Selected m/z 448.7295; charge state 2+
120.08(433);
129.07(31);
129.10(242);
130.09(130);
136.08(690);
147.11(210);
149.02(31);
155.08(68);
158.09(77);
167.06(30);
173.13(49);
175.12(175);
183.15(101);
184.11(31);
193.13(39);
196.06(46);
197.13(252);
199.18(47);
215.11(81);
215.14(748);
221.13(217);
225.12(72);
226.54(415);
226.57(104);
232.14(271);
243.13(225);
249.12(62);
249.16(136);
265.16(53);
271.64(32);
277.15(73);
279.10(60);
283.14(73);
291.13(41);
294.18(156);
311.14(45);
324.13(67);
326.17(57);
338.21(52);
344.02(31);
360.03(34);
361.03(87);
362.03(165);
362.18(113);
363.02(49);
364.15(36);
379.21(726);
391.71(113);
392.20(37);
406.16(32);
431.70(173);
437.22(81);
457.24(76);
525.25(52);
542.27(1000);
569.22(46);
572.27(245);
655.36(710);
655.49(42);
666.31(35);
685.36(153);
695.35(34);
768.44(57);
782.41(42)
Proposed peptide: NPLDYFK
Conf.: secure, 99%
Modifications: none
Chemical formula: C43H61N9O12
Precursor error: +0.5 ppm
Measured neutral mass: 895.444 Da
Explained peaks: 136.08 -> imm Y, 120.08 -> imm F, 572.27 -> y4, 129.10 -> y1-H2O, 147.11 -> y1, 294.18 -> y2, 685.36 -> y5, 130.09 -> y1-NH3, 391.71 -> y6²⁺, 457.24 -> y3, 277.15 -> y2-NH3, 326.17 -> internal PLD, 782.41 -> y6, 184.11 -> a2
Another precursor seems to contribute: ELLYFGR, 2+, precursor 449.25. Ions: 175.12 -> y1, 232.14 -> y2, 243.13 -> b2, 379.21 -> y3, 542.27 -> y4, 655.36 -> y5, 768.44 -> y6

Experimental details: The sample was sourced from Fervidobacterium changbaicum. The sample: strain: CBS-1; genome: CP026721. Cleaved with trypsin. Spectra from Orbitrap Exploris 480.